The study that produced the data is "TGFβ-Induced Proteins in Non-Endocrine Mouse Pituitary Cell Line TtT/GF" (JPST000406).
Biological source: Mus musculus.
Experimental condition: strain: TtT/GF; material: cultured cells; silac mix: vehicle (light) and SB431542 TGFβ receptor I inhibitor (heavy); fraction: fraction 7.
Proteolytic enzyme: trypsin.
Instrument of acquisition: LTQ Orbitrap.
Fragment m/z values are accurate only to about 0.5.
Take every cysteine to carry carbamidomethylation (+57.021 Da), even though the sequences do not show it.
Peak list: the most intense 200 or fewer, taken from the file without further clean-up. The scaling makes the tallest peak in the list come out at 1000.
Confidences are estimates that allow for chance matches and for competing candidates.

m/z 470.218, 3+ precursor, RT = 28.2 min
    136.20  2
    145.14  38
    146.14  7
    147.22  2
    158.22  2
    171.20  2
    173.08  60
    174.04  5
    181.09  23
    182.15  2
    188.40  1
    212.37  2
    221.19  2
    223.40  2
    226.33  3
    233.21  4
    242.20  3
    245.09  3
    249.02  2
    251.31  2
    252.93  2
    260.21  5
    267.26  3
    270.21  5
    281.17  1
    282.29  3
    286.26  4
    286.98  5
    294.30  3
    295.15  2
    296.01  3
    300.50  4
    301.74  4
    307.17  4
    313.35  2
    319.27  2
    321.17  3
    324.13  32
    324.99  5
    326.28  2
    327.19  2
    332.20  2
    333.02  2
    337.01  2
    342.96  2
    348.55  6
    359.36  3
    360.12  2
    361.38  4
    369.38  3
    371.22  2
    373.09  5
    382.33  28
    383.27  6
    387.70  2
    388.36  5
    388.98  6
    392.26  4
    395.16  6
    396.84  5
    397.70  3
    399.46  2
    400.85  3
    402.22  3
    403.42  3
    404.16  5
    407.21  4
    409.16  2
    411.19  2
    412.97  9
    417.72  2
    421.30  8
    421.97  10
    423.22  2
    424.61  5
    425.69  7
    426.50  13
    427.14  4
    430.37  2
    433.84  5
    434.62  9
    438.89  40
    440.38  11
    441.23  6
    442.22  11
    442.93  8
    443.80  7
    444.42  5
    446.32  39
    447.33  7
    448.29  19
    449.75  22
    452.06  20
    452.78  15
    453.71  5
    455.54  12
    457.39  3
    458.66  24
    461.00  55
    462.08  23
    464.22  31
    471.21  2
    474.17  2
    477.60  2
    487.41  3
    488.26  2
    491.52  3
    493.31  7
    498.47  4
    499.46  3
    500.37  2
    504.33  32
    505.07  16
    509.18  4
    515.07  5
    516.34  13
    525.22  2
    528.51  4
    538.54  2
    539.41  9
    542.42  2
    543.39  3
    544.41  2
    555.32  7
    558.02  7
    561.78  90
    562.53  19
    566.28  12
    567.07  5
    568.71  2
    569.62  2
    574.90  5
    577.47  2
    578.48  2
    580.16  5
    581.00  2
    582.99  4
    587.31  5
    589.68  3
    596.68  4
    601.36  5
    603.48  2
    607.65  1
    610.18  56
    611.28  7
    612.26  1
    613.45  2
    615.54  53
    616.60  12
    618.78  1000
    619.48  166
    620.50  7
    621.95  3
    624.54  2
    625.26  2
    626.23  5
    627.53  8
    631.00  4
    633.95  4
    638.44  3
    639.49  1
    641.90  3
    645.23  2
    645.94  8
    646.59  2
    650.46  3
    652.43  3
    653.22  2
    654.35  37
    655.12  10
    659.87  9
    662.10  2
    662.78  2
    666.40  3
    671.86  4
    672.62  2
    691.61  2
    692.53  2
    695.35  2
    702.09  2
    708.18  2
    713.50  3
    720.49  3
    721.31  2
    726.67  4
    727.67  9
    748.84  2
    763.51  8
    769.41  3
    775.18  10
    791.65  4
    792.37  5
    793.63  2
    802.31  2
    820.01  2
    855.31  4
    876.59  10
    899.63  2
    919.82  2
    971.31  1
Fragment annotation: 181.09 [y1 +R[+6.0201]], 382.33 [y6++], 438.89 [y7++ +I], 504.33 [y8++ +M], 561.78 [y9++ +D], 618.78 [y10++ +N], 654.35 [y11++ +A], 173.08 [b2 +TA], 145.14 [a2], 464.22 [prec-H2O+++]
Candidates, best first: {"TANDMIHAENMR[+6.0201]": 0.99}
Molecular formula: C49[13C]6H91N19O20S2 | Calculated mass: 1407.6330 Da | Bonds covered: 7 of 11 | Measured neutral mass: 1407.632 Da